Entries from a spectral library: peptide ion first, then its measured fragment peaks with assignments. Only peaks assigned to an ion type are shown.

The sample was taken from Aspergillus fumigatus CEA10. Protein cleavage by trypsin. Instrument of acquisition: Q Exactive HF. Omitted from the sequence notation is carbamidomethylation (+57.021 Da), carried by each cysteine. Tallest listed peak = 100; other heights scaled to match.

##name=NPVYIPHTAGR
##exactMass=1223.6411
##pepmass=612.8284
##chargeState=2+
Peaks
129.066; 7 "int(AG)"
136.076; 55 "imm(Y)"
145.097; 5 "int(TA-CO)"
158.092; 15 "y1-NH3"
169.133; 13 "int(PV-CO)"
173.092; 9 "int(TA)"
175.119; 25 "y1"
183.149; 18 "int(IP-CO)"
184.108; 6 "a2"
195.076; 13 "b2-NH3"
197.128; 12 "int(PV)"
211.145; 10 "int(IP)"
212.103; 27 "b2"
235.120; 25 "int(PH)"
293.160; 8 "b3-H2O"
294.144; 30 "b3-NH3"
311.172; 31 "b3"
360.192; 12 "int(PVY)"
404.223; 7 "y4"
457.209; 6 "b4-NH3"
474.235; 10 "b4"
621.307; 6 "y6-NH3"
638.337; 100 "y6"
751.424; 21 "y7"
914.485; 48 "y8"
1013.548; 10 "y9"
$$$$
Conf.: 0.99

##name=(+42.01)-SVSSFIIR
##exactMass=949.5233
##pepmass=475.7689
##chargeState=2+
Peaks
120.081; 57 "imm(F)"
175.120; 58 "y1"
211.109; 18 "b2-H2O"
288.203; 18 "y2"
401.288; 13 "y3"
548.357; 22 "y4"
635.391; 42 "y5"
722.417; 100 "y6"
$$$$
Conf.: 0.99

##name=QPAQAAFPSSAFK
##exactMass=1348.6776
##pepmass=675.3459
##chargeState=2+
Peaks
120.081; 99 "imm(F)"
129.102; 44 "y1-H2O"
130.087; 26 "y1-NH3"
147.113; 38 "y1"
159.077; 7 "int(SA)"
200.103; 50 "int(AQ)"
208.108; 36 "b2-H2O"
209.092; 27 "b2-NH3"
226.119; 17 "b2"
254.113; 20 "int(PSS-H2O)"
271.140; 16 "int(AQA)"
272.124; 6 "int(PSS)"
279.145; 7 "b3-H2O"
280.131; 8 "b3-NH3"
294.181; 39 "y2"
297.156; 49 "b3"
343.162; 15 "int(PSSA)"
365.219; 14 "y3"
407.204; 6 "b4-H2O"
408.187; 37 "b4-NH3"
452.249; 17 "y4"
479.225; 47 "b5-NH3"
490.229; 12 "int(PSSAF)"
539.285; 8 "y5"
549.279; 13 "b6-H2O"
550.266; 11 "b6-NH3"
618.326; 8 "y6-H2O"
636.336; 100 "y6"
666.341; 11 "parent-H2O^2"
696.348; 36 "b7-H2O"
783.406; 35 "y7"
854.441; 26 "y8"
925.479; 21 "y9"
1036.516; 6 "y10-NH3"
1038.502; 25 "b11-H2O"
1124.573; 9 "y11"
$$$$
Conf.: 0.99

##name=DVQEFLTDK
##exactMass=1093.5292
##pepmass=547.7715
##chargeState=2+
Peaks
120.081; 18 "imm(F)"
129.102; 21 "y1-H2O"
147.113; 12 "y1"
187.107; 100 "a2"
215.104; 12 "b2"
262.140; 15 "y2"
343.161; 8 "b3"
363.187; 25 "y3"
476.272; 14 "y4"
623.345; 16 "y5"
752.381; 12 "y6"
863.415; 8 "y7-NH3"
$$$$
Conf.: 0.99

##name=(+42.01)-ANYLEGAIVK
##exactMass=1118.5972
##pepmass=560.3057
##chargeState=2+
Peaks
129.103; 40 "y1-H2O"
130.087; 17 "y1-NH3"
136.076; 96 "imm(Y)"
147.113; 35 "y1"
228.098; 100 "b2"
242.150; 31 "int(GAI)"
246.181; 36 "y2"
258.109; 32 "int(EGA)"
300.156; 12 "int(LEG)"
359.263; 20 "y3"
363.166; 34 "a3"
371.193; 47 "int(LEGA)"
391.159; 26 "b3"
487.324; 33 "y5"
598.354; 17 "y6-H2O"
616.362; 78 "y6"
729.451; 52 "y7"
$$$$
Conf.: 0.99